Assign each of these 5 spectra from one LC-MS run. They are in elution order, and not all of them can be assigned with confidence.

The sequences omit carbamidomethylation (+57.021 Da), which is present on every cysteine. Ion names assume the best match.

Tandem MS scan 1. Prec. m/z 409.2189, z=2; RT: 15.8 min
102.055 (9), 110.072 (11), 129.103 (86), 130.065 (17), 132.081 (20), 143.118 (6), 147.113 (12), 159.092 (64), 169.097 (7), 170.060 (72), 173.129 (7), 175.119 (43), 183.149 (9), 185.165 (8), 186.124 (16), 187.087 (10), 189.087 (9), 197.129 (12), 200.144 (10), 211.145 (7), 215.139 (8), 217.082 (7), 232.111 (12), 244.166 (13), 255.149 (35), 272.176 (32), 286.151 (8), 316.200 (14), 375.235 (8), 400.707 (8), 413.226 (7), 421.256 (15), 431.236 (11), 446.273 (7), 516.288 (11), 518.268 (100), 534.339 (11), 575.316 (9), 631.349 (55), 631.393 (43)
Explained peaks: no assignments
ID: not identified
Neutral mass: 816.423 Da

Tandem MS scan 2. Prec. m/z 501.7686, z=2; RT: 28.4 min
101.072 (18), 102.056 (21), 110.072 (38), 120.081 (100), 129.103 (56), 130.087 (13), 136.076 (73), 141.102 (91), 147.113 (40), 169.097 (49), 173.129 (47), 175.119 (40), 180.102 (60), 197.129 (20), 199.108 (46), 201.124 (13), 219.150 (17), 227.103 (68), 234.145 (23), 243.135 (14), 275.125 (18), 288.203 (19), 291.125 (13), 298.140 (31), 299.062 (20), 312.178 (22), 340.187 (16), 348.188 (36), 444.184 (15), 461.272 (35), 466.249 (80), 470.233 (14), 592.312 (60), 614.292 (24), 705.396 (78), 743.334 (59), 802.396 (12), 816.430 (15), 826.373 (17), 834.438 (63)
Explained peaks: 147.113 = y(1), 234.145 = y(2), 348.188 = y(3), 461.272 = y(4), 592.312 = y(5), 705.396 = y(6), 834.438 = y(7), 466.249 = y(8)(2+), 169.097 = b(2), 298.140 = b(3), 129.103 = y(1)-18, 130.087 = y(1)-17, 816.430 = y(7)-18, 141.102 = a(2), 199.108 = internal PE-28, 227.103 = internal PE, 243.135 = internal EI, 340.187 = internal PEI, 102.056 = immonium E
ID: APEIMLNSK
Match probability: 0.99
Formula: C43H75N11O14S
Calculated monoisotopic mass: 1001.5216 Da
Neutral mass: 1001.523 Da
Stretches of unproven order: none

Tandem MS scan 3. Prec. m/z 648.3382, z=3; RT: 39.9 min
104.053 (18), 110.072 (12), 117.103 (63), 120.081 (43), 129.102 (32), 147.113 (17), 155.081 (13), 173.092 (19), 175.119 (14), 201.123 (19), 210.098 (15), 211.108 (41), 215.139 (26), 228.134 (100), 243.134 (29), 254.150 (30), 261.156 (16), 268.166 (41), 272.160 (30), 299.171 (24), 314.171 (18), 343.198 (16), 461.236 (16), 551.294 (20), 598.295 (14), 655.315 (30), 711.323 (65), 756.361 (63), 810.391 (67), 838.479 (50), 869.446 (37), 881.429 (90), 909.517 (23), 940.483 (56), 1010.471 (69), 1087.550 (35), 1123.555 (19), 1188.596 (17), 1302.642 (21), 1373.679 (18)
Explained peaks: 147.113 = y(1), 261.156 = y(2), 461.236 = y(4), 598.295 = y(5), 655.315 = y(6), 756.361 = y(7), 869.446 = y(8), 940.483 = y(9), 1087.550 = y(10), 1188.596 = y(11), 1302.642 = y(12), 1373.679 = y(13), 228.134 = b(2), 299.171 = b(3), 129.102 = y(1)-18, 211.108 = b(2)-17, 201.123 = internal SL, 215.139 = internal IT, 254.150 = internal ASL-18, 272.160 = internal ASL, 343.198 = internal ASLA, 110.072 = immonium H, 120.081 = immonium F
ID: VQASLAANTFAITGHAENK
Match probability: 0.99
Formula: C84H135N25O28
Calculated monoisotopic mass: 1941.9908 Da
Neutral mass: 1941.993 Da
Stretches of unproven order: V1-Q2, S4-A6, A16-E17

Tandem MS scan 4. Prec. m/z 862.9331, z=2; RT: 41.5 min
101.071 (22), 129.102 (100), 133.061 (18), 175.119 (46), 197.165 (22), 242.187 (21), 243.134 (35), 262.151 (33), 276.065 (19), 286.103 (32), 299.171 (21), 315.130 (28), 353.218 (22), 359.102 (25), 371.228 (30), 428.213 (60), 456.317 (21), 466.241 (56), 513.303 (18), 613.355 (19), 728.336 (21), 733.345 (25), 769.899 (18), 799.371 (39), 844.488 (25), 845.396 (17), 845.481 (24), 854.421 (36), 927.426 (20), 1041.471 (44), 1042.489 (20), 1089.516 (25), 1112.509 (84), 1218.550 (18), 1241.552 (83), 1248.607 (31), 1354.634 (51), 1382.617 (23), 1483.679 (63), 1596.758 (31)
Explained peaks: 175.119 = y(1), 466.241 = y(3), 927.426 = y(7), 1041.471 = y(8), 1112.509 = y(9), 1241.552 = y(10), 1354.634 = y(11), 1483.679 = y(12), 1596.758 = y(13), 242.187 = b(2), 371.228 = b(3), 613.355 = b(5), 733.345 = y(12)-18(2+), 353.218 = b(3)-18, 854.421 = precursor-17(2+), 243.134 = internal LE, 315.130 = internal EAN, 428.213 = internal IEAN, 101.071 = immonium Q
ID: KLEIEANNAFEQYR
Match probability: 0.99
Formula: C76H117N21O25
Calculated monoisotopic mass: 1723.8529 Da
Neutral mass: 1723.852 Da
Stretches of unproven order: N8-E11, Q12-Y13

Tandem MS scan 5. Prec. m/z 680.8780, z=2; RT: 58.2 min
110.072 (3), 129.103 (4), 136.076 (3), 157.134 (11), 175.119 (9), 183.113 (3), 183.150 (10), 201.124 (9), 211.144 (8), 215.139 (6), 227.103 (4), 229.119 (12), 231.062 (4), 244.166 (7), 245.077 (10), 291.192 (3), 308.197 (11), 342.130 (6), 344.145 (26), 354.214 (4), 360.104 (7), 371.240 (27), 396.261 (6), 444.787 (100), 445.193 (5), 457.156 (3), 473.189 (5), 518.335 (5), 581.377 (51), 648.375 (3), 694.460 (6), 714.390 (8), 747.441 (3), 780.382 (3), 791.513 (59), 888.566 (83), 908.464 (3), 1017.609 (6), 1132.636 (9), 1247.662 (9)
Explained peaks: 175.119 = y(1), 371.240 = y(3), 581.377 = y(5), 791.513 = y(7), 396.261 = y(7)(2+), 888.566 = y(8), 444.787 = y(8)(2+), 1017.609 = y(9), 1132.636 = y(10), 1247.662 = y(11), 229.119 = b(2), 344.145 = b(3), 473.189 = b(4), 780.382 = b(7), 354.214 = y(3)-17, 201.124 = a(2), 445.193 = a(4), 183.150 = internal PI-28, 211.144 = internal PI, 227.103 = internal EP, 231.062 = internal DD, 245.077 = internal DE, 308.197 = internal PIP, 342.130 = internal DEP, 360.104 = internal DDE, 457.156 = internal DDEP, 518.335 = internal PIPPL
ID: IDDEPIPPLPVR
Match probability: 0.55
Other candidates: IDDEIPPPLPVR (confidence 0.20); other (confidence 0.25)
The peaks leave doubt about the order of one residue pair.
Neutral mass: 1359.741 Da

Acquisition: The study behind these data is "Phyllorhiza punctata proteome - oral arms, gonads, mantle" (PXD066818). Proteomic profiling of the invasive, bloom-forming jellyfish Phyllorhiza punctata across three tissues (oral arms, gonads, mantle) from aquarium-maintained adult specimens, integrated with transcriptome data to describe tissue-specific functions, venom components such as jellyfish toxins and phospholipase A2, and antimicrobial peptide candidates. One run per tissue. Experimental condition: organism: Phyllorhiza punctata; material: mantle; setting: aquarium-maintained adults. The digesting enzyme was trypsin. Measurements were performed with Q Exactive HF as the instrument.